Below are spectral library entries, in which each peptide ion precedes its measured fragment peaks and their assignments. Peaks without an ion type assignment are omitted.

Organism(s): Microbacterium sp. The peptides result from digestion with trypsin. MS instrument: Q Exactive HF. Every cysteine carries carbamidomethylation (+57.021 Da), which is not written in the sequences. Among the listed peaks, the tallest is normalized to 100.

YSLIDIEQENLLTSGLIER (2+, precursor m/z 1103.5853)
1501.782  24 y13 | 1372.733  25 y12 | 1244.665  21 y11 | 1115.650  55 y10 | 888.519  28 y8 | 775.428  71 y7 | 674.385  56 y6 | 592.296  25 b5 | 364.187  28 b3 | 346.174  100 b3-H2O |
342.202  19 int. LID | 233.092  17 b2-H2O | 201.123  20 int. SL | 175.119  34 y1
Reliability: 99%

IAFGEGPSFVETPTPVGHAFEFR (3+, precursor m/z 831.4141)
1488.732  32 y13 13C | 1487.733  26 y13 | 1359.688  30 y12 13C | 1358.694  26 y12 | 1257.641  100 y11 | 1059.536  71 y9 | 863.414  40 y7 | 806.393  15 y6 | 669.336  21 y5 | 598.297  15 y4 |
530.269  10 y9^2 | 391.159  10 int. FGEG | 334.138  18 int. FGE | 332.160  11 int. PSF | 322.188  41 y2 | 276.135  11 int. AFG | 254.150  12 int. PVG | 244.093  18 int. GEG | 219.113  12 int. AF | 205.097  28 int. FG |
199.108  14 int. TP | 197.129  11 int. PV | 191.118  14 int. AF-CO | 187.072  27 int. GE | 185.129  56 b2 | 185.092  13 int. PS | 175.119  19 y1 | 171.113  24 int. TP-CO
Reliability: 99%